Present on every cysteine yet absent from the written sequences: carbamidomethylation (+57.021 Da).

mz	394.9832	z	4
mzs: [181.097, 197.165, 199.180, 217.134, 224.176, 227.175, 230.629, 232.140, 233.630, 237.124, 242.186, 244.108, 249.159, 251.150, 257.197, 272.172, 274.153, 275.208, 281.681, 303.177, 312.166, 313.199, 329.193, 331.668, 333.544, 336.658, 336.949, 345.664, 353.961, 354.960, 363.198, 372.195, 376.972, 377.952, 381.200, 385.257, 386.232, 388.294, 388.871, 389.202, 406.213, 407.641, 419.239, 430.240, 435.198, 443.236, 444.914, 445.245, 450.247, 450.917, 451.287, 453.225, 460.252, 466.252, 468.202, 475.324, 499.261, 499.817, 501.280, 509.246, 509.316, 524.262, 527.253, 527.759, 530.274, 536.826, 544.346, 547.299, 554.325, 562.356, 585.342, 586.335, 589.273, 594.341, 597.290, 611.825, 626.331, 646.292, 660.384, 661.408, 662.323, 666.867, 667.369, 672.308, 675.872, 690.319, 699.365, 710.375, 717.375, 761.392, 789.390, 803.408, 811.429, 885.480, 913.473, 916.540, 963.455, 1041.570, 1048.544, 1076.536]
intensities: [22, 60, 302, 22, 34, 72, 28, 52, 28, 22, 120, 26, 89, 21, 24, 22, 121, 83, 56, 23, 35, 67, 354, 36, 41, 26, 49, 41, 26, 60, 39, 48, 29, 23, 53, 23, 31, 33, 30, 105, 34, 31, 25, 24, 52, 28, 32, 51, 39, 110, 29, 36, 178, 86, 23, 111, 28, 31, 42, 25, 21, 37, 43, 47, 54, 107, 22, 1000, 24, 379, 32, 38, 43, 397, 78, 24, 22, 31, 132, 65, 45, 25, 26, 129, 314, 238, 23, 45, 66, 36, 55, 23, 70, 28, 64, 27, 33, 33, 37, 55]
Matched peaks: y2 +KK 275.208; y3 +L 388.294; y4 +S 475.324; y5 +S 562.356; y5^2+ 281.681; y9 916.540; y10^2+ +R 536.826; y11^2+ +N[+0.9840] 594.341; y12^2+ +Y 675.872; y12^3+ 450.917; b2 +LL 227.175; y2-H2O 257.197; y5-H2O 544.346; y12-H2O^2+ 666.867; a2 199.180; int(YN[+0.9840]R) 435.198; y12-H2O^2+ isotope 667.369
Peptide: LLYN[+0.9840]RPGTVSSLKK
Certainty: 99%
Modified residues: deamidation on N4
Calculated mass: 1575.8984 Da
Error: +3.3 ppm
Protein's organism: Homo sapiens
Neutral mass: 1575.904 Da

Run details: The material is from Homo sapiens. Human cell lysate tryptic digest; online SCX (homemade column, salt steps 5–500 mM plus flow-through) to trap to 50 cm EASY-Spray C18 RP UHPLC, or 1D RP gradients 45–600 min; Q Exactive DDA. Experimental condition: run type: fraction series; material: cell lysate tryptic digest; method: 2D SCX-RP UHPLC-MS/MS, long gradients; fraction: SCX 500 mM salt step. The protein sample was treated with trypsin for digestion. Fragment ions were generated by HCD.